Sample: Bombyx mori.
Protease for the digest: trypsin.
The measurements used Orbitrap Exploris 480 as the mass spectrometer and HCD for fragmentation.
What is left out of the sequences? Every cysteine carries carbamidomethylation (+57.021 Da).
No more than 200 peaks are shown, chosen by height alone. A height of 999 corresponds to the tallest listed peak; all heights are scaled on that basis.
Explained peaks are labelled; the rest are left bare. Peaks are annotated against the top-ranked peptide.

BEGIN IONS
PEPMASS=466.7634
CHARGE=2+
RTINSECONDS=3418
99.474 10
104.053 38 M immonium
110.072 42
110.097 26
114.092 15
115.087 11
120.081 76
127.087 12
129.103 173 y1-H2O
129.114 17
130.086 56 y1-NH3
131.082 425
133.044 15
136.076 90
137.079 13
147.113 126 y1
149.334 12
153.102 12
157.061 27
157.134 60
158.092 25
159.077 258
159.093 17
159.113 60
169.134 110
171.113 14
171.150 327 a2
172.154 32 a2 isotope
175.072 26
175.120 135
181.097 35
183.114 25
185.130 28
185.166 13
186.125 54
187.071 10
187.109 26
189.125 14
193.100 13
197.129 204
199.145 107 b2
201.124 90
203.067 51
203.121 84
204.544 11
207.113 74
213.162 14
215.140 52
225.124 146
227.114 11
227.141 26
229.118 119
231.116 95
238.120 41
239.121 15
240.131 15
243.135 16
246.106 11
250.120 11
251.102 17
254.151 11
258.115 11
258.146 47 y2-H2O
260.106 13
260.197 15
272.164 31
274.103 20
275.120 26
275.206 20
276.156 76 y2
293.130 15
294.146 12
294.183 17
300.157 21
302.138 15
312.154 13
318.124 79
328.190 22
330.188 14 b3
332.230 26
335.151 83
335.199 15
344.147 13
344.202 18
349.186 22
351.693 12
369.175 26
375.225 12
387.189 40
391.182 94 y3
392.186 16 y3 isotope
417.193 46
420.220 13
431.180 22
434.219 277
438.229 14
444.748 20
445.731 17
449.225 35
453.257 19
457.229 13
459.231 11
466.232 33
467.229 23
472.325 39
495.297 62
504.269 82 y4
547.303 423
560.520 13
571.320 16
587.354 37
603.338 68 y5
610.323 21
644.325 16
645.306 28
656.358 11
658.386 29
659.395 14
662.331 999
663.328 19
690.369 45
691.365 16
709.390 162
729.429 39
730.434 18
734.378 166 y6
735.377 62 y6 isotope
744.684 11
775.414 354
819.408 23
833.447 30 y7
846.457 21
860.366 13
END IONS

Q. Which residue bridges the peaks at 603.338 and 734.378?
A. The residue matching the gap of 131.040 is methionine (M), residue mass 131.040.

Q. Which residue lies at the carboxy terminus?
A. That is lysine (K).

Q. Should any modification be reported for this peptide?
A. Modifications to report: none.

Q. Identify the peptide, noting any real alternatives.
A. {"VVMVIDEK": "90%"}
Apparently also in the isolation window: SAIDIVCR [z=2] - b2 159.077, y1 175.120, y2 335.151, b4 387.189, y3 434.219, y4 547.303, y5 662.331, y6 775.414, y7 846.457